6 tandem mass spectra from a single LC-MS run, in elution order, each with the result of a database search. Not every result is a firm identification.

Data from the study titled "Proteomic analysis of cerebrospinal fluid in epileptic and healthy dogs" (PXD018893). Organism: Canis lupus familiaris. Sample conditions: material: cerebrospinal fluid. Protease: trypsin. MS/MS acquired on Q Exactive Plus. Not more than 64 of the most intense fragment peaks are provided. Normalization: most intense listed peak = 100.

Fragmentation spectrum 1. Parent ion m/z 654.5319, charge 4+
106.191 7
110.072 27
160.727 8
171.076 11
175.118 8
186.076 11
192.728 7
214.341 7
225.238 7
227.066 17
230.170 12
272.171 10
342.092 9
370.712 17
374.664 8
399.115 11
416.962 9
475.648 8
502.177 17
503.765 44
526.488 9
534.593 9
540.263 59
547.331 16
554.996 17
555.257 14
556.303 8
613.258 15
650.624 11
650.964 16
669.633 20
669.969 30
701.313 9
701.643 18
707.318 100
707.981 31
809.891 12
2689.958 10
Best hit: not identified
Measured neutral mass: 2614.098 Da

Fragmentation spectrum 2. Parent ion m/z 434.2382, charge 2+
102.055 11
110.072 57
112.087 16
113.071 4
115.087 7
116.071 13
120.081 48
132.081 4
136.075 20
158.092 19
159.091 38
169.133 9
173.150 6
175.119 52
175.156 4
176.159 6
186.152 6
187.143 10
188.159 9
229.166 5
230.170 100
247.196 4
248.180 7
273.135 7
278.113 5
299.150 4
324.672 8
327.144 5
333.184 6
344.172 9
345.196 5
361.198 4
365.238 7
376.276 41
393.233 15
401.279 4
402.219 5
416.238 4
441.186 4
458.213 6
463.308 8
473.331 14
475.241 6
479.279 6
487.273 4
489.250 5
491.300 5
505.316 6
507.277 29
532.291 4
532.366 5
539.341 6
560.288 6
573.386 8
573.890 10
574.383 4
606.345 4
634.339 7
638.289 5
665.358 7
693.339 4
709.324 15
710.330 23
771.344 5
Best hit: no confident match
Measured neutral mass: 866.462 Da

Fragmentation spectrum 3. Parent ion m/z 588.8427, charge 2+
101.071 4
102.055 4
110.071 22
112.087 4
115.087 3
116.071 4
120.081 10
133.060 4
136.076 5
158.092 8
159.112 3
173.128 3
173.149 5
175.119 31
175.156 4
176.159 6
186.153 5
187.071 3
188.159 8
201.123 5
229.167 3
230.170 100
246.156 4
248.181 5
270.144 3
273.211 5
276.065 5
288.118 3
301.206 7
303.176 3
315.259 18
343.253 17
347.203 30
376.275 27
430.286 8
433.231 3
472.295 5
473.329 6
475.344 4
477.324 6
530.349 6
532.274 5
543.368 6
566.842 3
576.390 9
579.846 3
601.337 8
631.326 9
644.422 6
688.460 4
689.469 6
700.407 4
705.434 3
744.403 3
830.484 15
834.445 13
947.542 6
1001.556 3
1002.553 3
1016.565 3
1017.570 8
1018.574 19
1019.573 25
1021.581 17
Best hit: (tmt)-LSWMALAR
Match probability: 45%
Alternatives: another sequence or form (55%)
Measured neutral mass: 1175.671 Da
Ions assigned: 112.09 R-NH3 immonium | 158.09 y(1)-NH3 | 175.12 y(1) | 230.17 tag ion | 246.16 y(2) | 315.26 a(1) | 343.25 b(1) | 430.29 b(2) | 1002.55 b(7)

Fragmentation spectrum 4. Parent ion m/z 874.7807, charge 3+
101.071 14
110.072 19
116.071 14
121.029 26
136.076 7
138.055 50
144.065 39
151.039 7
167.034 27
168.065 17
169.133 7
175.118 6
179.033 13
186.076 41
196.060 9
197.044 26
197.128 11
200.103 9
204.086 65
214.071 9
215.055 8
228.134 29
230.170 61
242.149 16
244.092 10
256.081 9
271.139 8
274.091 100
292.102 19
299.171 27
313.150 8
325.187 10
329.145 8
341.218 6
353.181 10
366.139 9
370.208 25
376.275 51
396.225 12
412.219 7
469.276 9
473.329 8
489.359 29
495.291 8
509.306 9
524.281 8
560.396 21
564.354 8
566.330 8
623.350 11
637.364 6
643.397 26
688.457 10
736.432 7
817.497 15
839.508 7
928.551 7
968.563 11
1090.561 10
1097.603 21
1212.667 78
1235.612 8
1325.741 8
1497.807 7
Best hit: no reliable match
Measured neutral mass: 2621.320 Da

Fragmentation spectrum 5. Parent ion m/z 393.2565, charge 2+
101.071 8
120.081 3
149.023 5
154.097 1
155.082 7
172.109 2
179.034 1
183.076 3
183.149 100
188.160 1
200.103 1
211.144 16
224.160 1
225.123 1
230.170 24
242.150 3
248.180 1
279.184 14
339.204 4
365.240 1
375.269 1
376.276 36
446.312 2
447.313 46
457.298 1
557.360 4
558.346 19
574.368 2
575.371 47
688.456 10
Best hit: none found
Measured neutral mass: 784.498 Da

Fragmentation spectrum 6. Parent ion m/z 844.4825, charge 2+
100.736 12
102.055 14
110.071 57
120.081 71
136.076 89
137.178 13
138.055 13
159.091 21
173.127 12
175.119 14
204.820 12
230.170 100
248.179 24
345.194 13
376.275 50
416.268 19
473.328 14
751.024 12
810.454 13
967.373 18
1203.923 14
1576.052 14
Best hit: unassigned
Measured neutral mass: 1686.950 Da